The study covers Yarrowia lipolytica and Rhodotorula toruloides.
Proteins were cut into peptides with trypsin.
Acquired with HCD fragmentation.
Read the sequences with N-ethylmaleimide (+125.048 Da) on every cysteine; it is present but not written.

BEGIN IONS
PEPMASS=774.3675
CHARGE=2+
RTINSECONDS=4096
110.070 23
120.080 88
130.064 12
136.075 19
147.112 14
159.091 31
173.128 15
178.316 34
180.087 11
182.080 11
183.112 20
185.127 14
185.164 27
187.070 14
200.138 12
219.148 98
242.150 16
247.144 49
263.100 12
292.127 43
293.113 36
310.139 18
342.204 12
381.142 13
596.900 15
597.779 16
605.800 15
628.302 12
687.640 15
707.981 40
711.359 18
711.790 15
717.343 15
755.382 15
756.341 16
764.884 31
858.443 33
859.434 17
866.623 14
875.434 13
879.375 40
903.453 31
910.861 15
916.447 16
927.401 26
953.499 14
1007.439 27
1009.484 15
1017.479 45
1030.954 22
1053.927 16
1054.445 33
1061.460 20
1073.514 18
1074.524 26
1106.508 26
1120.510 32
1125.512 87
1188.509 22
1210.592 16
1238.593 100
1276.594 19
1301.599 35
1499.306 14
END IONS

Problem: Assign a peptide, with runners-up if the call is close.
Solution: FVLSNGHACALQY (prob. 99%)

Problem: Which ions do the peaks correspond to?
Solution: y1 (182.08) | y2 (310.14) | y10 (1188.51) | y11 (1301.60) | b2 (247.14) | b7 (755.38) | b10 (1125.51) | b11 (1238.59) | y2-H2O (292.13) | y2-NH3 (293.11) | a2 (219.15) | Imm-H (110.07) | Imm-F (120.08) | Imm-Y (136.08)

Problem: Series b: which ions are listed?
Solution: b2, b7, b10 and b11.

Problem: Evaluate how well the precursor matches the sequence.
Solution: Calculated m/z: 774.3692; error: -2.2 ppm.

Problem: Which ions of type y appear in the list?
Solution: y1, y2, y10 and y11.